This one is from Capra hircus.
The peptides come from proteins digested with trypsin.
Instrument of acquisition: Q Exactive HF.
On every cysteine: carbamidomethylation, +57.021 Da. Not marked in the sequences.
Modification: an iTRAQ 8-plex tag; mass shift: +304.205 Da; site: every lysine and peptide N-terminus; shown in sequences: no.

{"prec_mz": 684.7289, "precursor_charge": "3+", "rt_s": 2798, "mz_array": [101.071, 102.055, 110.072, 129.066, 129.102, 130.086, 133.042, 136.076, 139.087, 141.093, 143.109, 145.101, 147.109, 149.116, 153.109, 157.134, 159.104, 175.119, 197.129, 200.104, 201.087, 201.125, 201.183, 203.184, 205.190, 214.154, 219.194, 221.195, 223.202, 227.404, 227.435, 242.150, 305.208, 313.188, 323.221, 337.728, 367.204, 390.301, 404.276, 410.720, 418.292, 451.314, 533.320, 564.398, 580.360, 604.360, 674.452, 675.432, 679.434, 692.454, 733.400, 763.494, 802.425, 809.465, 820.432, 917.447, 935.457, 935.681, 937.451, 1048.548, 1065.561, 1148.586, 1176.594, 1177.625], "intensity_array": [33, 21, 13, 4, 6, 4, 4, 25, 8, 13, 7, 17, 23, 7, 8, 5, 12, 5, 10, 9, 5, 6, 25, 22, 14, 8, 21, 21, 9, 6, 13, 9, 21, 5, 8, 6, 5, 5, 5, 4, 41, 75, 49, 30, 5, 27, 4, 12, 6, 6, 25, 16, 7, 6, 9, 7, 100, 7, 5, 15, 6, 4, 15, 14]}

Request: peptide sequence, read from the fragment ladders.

The precursor at m/z 684.7289, charge 3+, has a neutral mass of 2051.165 Da.

Start at 19.018 (water plus a proton) and follow the y series from the C-terminus:
y1 451.314: +432.296 = K(+304.21)
y2 564.398: +113.084 = L/I
y3 692.454: +128.056 = Q
y4 763.494: +71.040 = A
Step from the final y ion to the whole peptide (MH+): 1288.68 = a gap (residues unknown)

The b series is read from the N-terminus and starts from a proton (1.007):
b1 418.292: +417.285 = L/I with the terminal +304.21
b2 533.320: +115.028 = D
b3 604.360: +71.040 = A
b4 733.400: +129.040 = E
b5 820.432: +87.032 = S
b6 935.457: +115.025 = D
b7 1048.548: +113.091 = L/I
b8 1176.594: +128.046 = Q

Across the two ladders, b 1176.594 to the complement of y 763.494: 113.09 = L/I

The matched peptide is LDAESDLQLAQIK, calculated mass 2051.172 Da. Telling L from I takes more than these masses.

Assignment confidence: 99%
Peak assignments:
ion	m/z
b(6)	935.457
y(1)	451.314
b(2)	533.320
b(1)	418.292
Imm-Q	101.071
y(2)	564.398
b(3)	604.360
b(4)	733.400
cleaved tag	305.208
Imm-E	102.055
y(4)	763.494
b(7)	1048.548
b(8)	1176.594
y(3)-NH3	675.432
internal-AQ	200.104
b(5)	820.432
internal-LQ	242.150
internal-LQ-CO	214.154
b(5)-H2O	802.425
b(6)-H2O	917.447
y(3)	692.454
internal-AE	201.087
a(1)	390.301